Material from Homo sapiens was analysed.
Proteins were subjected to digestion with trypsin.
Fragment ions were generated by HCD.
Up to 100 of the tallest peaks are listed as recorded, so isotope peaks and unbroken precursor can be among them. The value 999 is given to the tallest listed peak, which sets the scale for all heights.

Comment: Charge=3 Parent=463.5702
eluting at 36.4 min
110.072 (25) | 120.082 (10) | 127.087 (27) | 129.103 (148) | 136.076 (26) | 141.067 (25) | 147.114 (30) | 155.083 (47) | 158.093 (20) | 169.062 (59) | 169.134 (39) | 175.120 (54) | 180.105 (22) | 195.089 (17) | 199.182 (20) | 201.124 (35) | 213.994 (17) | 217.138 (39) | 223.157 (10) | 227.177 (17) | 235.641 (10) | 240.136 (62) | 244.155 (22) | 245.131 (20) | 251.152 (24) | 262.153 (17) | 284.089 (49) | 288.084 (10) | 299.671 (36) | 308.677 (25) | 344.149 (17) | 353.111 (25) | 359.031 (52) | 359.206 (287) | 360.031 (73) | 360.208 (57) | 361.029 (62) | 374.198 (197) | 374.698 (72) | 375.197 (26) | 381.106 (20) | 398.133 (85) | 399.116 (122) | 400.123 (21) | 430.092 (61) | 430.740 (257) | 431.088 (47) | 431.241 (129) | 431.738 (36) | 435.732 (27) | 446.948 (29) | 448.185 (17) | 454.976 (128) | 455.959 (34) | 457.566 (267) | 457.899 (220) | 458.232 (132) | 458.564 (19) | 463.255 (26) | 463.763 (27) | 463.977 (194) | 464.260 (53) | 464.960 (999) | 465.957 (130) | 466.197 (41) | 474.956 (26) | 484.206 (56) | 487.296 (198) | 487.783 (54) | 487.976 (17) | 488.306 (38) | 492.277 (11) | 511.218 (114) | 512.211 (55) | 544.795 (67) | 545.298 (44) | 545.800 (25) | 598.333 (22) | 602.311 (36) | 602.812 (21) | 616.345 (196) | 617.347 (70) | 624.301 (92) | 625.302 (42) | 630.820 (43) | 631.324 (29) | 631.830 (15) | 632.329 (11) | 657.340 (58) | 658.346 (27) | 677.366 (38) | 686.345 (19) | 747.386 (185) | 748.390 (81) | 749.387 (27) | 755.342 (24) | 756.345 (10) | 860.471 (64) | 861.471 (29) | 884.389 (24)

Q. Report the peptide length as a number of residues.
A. 12 residues in total.

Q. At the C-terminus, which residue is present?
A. That is arginine (R).

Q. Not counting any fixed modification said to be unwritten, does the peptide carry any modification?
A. None to report.

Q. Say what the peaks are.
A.
  175.120 y1
  262.153 y2
  359.206 y3
  180.105 y3²⁺
  244.155 y4²⁺
  616.345 y5
  308.677 y5²⁺
  747.386 y6
  374.198 y6²⁺
  860.471 y7
  430.740 y7²⁺
  544.795 y9²⁺
  602.311 y10²⁺
  630.820 y11²⁺
  235.641 y4-NH3²⁺
  598.333 y5-H2O
  299.671 y5-H2O²⁺
  169.062 b2-NH3
  284.089 b3-NH3
  398.133 b4-H2O
  399.116 b4-NH3
  511.218 b5-H2O
  624.301 b6-H2O
  755.342 b7-H2O
  884.389 b8-H2O
  158.093 a2
  457.566 precursor-H2O³⁺
  199.182 internal-IL-CO
  217.138 internal-LM-CO
  227.177 internal-IL
  245.131 internal-LM
  288.084 internal-GDD
  344.149 internal-DDI
  360.208 y3 M+1
  374.698 y6²⁺ M+1
  375.197 y6²⁺ M+2
  400.123 b4-NH3 M+1
  431.241 y7²⁺ M+1
  457.899 precursor-H2O³⁺ M+1
  458.232 precursor-H2O³⁺ M+2
  458.564 precursor-H2O³⁺ M+3
  545.298 y9²⁺ M+1
  545.800 y9²⁺ M+2
  602.812 y10²⁺ M+1
  617.347 y5 M+1
  625.302 b6-H2O M+1
  631.324 y11²⁺ M+1
  631.830 y11²⁺ M+2
  632.329 y11²⁺ M+3
  748.390 y6 M+1
  749.387 y6 M+2
  756.345 b7-H2O M+1
  861.471 y7 M+1

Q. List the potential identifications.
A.
1. QGDDILMEKPSR, 99%